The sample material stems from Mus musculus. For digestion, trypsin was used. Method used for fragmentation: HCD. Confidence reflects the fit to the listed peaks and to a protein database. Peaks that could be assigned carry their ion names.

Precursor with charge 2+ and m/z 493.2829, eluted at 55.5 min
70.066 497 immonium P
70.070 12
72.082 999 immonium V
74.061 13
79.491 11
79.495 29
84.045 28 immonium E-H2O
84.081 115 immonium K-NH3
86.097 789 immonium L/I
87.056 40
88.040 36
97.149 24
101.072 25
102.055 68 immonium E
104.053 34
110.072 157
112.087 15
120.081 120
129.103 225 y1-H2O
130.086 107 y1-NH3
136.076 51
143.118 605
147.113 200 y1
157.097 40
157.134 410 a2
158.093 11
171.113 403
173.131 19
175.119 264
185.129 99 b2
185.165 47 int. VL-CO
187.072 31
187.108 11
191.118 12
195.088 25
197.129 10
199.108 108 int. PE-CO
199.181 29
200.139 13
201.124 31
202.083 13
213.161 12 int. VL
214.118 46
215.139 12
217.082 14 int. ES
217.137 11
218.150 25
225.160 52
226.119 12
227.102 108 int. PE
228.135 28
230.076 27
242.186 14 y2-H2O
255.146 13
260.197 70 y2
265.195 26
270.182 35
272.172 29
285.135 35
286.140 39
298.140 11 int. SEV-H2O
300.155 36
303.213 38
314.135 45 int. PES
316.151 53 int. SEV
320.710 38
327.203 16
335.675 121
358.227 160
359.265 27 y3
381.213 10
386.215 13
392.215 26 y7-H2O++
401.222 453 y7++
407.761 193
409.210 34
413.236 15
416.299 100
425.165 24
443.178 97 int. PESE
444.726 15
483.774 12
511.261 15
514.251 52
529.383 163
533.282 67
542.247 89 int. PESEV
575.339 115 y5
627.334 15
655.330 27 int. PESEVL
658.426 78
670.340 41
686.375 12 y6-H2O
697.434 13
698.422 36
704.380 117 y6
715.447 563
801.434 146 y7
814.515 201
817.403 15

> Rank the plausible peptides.
ALPESEVLK
Probability correct: 0.98
Probably mixed in: GLVGEIIKR [z=2] - b2 = 171.113; y1 = 175.119; b3 = 270.182; y2 = 303.213; b4 = 327.203; y3 = 416.299; y4 = 529.383; y5 = 658.426; y6 = 715.447; y7 = 814.515